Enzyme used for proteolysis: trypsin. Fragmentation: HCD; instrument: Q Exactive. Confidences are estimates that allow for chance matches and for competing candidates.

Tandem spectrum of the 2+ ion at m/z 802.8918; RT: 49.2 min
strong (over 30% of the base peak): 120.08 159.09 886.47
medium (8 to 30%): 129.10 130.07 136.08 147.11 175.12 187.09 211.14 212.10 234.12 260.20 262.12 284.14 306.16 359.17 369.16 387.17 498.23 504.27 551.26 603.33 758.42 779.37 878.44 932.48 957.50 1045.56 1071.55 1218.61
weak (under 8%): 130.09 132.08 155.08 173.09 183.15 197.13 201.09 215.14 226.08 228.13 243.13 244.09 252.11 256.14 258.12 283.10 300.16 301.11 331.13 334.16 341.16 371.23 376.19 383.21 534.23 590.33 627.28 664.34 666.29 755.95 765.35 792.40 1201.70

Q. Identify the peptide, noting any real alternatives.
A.
1. EAWFNAPWVDELK	confident

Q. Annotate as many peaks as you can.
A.
* 147.11 = y1+
* 260.20 = y2+
* 504.27 = y4+
* 603.33 = y5+
* 886.47 = y7+
* 957.50 = y8+
* 1071.55 = y9+
* 1218.61 = y10+
* 201.09 = b2+
* 387.17 = b3+
* 534.23 = b4+
* 129.10 = y1-H2O+
* 130.09 = y1-NH3+
* 371.23 = y3-H2O+
* 369.16 = b3-H2O+
* 173.09 = a2+
* 359.17 = a3+
* 215.14 = EL-CO internal
* 234.12 = FN-CO internal
* 243.13 = EL internal
* 256.14 = PW-CO internal
* 258.12 = AW internal
* 262.12 = FN internal
* 284.14 = PW internal
* 306.16 = WF-CO internal
* 334.16 = WF internal
* 383.21 = PWV internal
* 498.23 = PWVD internal
* 627.28 = PWVDE internal
* 120.08 = immonium F
* 159.09 = immonium W

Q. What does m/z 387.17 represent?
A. Peak m/z 387.17 -> b3+: the first 3 residues (EAW), charge 1+.

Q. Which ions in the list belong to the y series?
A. y1, y2, y4, y5, y7, y8, y9 and y10.